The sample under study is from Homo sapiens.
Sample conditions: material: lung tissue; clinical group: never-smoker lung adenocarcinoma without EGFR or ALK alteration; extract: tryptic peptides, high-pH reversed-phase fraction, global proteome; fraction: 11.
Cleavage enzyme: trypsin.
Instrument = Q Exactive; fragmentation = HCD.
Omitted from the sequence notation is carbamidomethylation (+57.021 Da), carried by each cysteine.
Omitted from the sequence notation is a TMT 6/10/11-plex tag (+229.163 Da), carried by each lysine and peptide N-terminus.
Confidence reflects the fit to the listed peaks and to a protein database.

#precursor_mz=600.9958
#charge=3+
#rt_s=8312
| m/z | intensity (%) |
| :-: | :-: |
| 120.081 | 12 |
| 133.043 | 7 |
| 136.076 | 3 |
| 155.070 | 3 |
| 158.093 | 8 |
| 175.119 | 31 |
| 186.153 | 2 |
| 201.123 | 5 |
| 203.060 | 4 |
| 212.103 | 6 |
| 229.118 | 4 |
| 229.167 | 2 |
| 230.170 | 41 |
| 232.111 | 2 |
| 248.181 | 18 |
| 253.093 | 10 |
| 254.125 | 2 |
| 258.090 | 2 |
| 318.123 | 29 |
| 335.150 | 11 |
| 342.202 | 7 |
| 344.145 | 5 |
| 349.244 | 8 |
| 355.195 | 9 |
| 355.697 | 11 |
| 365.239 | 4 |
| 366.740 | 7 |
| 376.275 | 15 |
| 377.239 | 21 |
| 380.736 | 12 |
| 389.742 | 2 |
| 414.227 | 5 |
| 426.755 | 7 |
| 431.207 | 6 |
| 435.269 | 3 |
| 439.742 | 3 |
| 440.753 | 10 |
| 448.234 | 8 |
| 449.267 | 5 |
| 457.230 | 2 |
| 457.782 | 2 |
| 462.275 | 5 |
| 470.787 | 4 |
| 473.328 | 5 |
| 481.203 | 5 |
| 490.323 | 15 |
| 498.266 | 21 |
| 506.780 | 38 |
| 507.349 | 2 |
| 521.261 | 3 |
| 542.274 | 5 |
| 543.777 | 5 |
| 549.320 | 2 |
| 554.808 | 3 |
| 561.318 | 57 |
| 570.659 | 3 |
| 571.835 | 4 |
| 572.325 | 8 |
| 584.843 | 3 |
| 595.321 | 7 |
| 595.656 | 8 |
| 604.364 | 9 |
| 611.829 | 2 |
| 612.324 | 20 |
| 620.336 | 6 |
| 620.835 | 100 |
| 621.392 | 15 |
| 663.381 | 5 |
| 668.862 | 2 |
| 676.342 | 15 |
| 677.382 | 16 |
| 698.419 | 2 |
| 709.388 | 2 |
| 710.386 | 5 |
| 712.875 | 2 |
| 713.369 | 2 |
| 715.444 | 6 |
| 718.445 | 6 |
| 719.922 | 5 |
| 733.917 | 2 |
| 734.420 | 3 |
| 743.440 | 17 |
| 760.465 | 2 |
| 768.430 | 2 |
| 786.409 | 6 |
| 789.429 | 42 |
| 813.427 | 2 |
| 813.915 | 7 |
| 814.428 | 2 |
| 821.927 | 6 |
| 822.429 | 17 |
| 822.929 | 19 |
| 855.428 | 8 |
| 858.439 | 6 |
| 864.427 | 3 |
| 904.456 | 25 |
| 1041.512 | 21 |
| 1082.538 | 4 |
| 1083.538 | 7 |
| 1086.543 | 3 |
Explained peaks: y1 +R at 175.12, y2 +C at 335.15, y3 +I at 448.23, y4 +L at 561.32, y5 +D at 676.34, y6 +L at 789.43, y7 +D at 904.46, y8 +H at 1041.51, y8(2+) at 521.26, y11(2+) +LNR at 712.88, b1 +F at 377.24, b2 +L at 490.32, b3 +N at 604.36, b4 +R at 760.47, b4(2+) at 380.74, b5(2+) +H at 449.27, b6(2+) +D at 506.78, b8(2+) +LD at 620.84, b9(2+) +L at 677.38, b10(2+) +I at 733.92, y1-NH3 at 158.09, y2-NH3 at 318.12, y3-NH3 at 431.21, b4-NH3 at 743.44, b5-NH3(2+) at 440.75, b6-NH3(2+) at 498.27, b7-NH3(2+) at 554.81, b8-H2O(2+) at 611.83, b8-NH3(2+) at 612.32, b9-NH3(2+) at 668.86, a1 at 349.24, p-NH3(3+) at 595.32, internal DL-CO at 201.12, internal DL at 229.12, internal HD at 253.09, internal LDL at 342.20, internal DLD at 344.15, internal DLDL at 457.23, internal HDLD at 481.20, Imm-F at 120.08, Imm-C(cam) at 133.04, intact tag at 230.17, p-NH3(3+) M+1 at 595.66, b10(2+) M+1 at 734.42
Proposed peptide: FLNRHDLDLICR
Match confidence: firm, 99%
Close rivals: none
Modified residues: only the fixed ones
Molecular formula: C76[13C]4H130N23[15N]O21S
Intensity explained: 69%
Bonds covered: 11 of 11
Protein: Serine/threonine-protein phosphatase PP1-beta catalytic subunit (PPP1CB, P62140)
Protein positions: 234-245
Organism: Homo sapiens
Observed mass: 1799.966 Da
Order taken from the database: none